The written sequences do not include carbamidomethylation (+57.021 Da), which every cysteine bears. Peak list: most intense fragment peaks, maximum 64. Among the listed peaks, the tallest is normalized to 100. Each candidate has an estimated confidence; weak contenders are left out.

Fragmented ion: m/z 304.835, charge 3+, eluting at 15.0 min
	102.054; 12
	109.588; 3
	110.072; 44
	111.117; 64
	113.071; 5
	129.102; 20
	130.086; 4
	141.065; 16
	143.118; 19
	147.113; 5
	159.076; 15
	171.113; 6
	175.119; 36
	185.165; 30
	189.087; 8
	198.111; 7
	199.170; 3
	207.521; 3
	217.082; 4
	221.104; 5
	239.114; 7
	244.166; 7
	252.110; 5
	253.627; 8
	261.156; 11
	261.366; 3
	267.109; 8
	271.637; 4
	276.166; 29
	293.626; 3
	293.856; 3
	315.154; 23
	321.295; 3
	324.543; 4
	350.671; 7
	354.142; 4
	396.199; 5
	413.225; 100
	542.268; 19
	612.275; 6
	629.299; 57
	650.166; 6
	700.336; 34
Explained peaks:
175.12 y1 +R
276.17 y2 +T
413.23 y3 +H
542.27 y4 +E
271.64 y4++
629.30 y5 +S
315.15 y5++
700.34 y6 +A
350.67 y6++
396.20 y3-NH3
198.11 y3-H2O++
612.28 y5-NH3
185.17 a2
141.07 AS-H2O internal
143.12 VA-CO internal
159.08 AS internal
171.11 VA internal
189.09 SE-CO internal
217.08 SE internal
221.10 HT-H2O internal
239.11 HT internal
267.11 EH internal
354.14 SEH internal
102.05 imm E
110.07 imm H
Proposed sequence: LVASEHTR
How sure: very high
Modifications: none
Cleavages seen: 6 of 7
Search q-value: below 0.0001
Protein: Phospholipid-binding domain protein (FUT82_12620, A0A0B7GWB4)
Position in protein: 109-116
Neutral mass: 911.483 Da
Stretches of unproven order: L1-V2

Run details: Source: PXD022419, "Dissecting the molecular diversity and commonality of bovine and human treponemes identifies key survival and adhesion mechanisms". Sample conditions: material: cell pellet. The protease used was trypsin. Instrument | Q Exactive.